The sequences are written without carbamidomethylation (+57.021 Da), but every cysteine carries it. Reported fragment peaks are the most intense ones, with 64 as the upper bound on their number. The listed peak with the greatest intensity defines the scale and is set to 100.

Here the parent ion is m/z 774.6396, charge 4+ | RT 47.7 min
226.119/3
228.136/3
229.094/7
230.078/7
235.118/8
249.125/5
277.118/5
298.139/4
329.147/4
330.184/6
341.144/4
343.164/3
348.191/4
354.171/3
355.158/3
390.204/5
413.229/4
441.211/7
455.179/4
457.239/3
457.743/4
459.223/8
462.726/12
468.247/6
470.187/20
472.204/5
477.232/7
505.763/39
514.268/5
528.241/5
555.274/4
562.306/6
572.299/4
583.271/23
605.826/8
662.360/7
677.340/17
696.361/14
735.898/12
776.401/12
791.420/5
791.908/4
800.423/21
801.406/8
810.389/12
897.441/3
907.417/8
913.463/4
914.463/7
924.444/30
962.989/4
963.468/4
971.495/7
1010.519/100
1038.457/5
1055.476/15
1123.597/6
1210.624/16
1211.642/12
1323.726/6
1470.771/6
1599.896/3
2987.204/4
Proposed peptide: DPQEIINNMVDNIEFLSIPHVYTTHR
Probability: 0.98
Modifications: none; Molecular formula: C137H211N37O43S; Precursor mass error: +3.6 ppm; Explained intensity: 85%; Precursor neutral mass: 3094.529 Da
Fragment assignments: [(226.119, "int PQ"), (228.136, "int IN"), (229.094, "int NN"), (230.078, "int DN"), (235.118, "int PH"), (249.125, "y4-NH3++"), (277.118, "int EF"), (329.147, "int VDN"), (330.184, "int FLS-H2O"), (341.144, "b3"), (343.164, "int DNI"), (348.191, "int FLS"), (355.158, "int PQE"), (390.204, "int IEF"), (413.229, "y3"), (457.239, "y7++"), (457.743, "y7++ isotope"), (468.247, "int PQEI"), (470.187, "b4"), (472.204, "int DNIE"), (477.232, "int EFLS"), (505.763, "y8++"), (514.268, "y4"), (555.274, "a5"), (562.306, "y9++"), (583.271, "b5"), (605.826, "y10++"), (662.360, "y11++"), (677.340, "y5"), (696.361, "b6"), (735.898, "y12++"), (776.401, "y6"), (791.420, "y13-H2O++"), (791.908, "y13-NH3++"), (800.423, "y13++"), (810.389, "b7"), (907.417, "b8-NH3"), (913.463, "y7"), (924.444, "b8"), (962.989, "y16-NH3++"), (971.495, "y16++"), (1010.519, "y8"), (1038.457, "b9-NH3"), (1055.476, "b9"), (1123.597, "y9"), (1210.624, "y10"), (1323.726, "y11"), (1470.771, "y12")]

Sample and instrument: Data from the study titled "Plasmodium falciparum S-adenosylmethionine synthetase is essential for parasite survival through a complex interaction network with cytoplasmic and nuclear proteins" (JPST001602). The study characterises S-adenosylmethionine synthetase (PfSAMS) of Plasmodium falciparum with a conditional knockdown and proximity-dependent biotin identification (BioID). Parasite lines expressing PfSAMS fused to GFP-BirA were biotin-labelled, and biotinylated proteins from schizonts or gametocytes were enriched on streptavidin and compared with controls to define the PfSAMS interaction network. Sample conditions: organism: Plasmodium falciparum; strain: NF54; extract: streptavidin pull-down of biotinylated proteins; method: nanoLC-MS/MS Orbitrap Exploris 480 DDA positive mode. Digestion of the proteins employed trypsin. The data were collected using HCD fragmentation.